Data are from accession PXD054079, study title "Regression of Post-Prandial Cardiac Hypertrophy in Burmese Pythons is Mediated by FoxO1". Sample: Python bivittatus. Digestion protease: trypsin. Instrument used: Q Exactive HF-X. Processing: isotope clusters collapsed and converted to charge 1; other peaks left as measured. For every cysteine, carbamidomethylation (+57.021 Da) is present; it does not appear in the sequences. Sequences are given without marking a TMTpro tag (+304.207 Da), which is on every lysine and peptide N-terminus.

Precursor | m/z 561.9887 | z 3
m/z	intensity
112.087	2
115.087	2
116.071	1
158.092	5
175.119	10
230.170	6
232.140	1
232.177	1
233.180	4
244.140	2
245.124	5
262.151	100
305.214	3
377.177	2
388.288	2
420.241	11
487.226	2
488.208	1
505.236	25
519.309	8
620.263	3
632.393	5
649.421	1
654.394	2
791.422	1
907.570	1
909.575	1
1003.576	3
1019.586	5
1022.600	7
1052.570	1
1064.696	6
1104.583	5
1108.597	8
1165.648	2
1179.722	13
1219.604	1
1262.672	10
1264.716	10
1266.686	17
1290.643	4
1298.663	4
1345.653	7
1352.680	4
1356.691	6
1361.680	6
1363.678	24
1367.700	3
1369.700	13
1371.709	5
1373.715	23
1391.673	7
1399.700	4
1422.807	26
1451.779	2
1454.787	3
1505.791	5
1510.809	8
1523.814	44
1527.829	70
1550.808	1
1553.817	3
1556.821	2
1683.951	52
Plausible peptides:
1. DVLKDQDSR [99%]
Modifications: only the fixed ones | Precursor mass error: -0.3 ppm | Bonds covered: 8 of 8 | Protein: Parkinson disease protein 7 homolog (PARK7, A0A9F5MPH5) | Residues: 140-148 | Observed mass: 1682.944 Da
Assignments: [(112.087, "imm R-NH3"), (158.092, "y1-NH3"), (175.119, "y1"), (244.140, "y2-H2O"), (245.124, "y2-NH3"), (262.151, "y2"), (305.214, "whole tag"), (377.177, "y3"), (420.241, "b1"), (487.226, "y4-H2O"), (488.208, "y4-NH3"), (505.236, "y4"), (519.309, "b2"), (620.263, "y5"), (632.393, "b3"), (654.394, "b6++"), (791.422, "KDQD internal"), (1052.570, "y6"), (1064.696, "b4"), (1165.648, "y7"), (1179.722, "b5"), (1264.716, "y8"), (1422.807, "b7"), (1683.951, "parent")]